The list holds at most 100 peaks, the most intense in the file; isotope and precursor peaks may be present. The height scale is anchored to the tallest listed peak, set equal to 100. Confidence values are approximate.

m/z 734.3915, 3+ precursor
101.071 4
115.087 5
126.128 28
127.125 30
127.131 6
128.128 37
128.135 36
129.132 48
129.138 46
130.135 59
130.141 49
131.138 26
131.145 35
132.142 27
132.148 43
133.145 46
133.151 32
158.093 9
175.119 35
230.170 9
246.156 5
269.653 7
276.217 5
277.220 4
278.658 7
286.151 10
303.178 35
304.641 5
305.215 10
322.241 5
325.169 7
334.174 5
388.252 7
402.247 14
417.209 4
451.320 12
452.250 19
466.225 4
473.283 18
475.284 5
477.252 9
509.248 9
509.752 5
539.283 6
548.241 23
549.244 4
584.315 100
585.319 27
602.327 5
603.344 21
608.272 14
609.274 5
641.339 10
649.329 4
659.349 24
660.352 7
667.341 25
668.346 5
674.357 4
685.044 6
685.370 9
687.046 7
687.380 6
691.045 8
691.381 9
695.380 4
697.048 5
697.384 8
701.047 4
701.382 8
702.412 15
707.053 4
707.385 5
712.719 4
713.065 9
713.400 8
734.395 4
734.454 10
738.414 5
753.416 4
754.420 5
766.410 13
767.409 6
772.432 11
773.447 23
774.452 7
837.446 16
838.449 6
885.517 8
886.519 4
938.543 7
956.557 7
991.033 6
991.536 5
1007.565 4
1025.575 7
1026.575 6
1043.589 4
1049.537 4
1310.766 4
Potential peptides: unassigned
Observed mass: 2200.153 Da

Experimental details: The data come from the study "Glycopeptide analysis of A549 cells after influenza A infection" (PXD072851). Experimental condition: organism: Homo sapiens; influenza A virus; strain: A549; material: cells; fraction: F13. The protein sample was treated with trypsin for digestion. Ion dissociation was performed by HCD.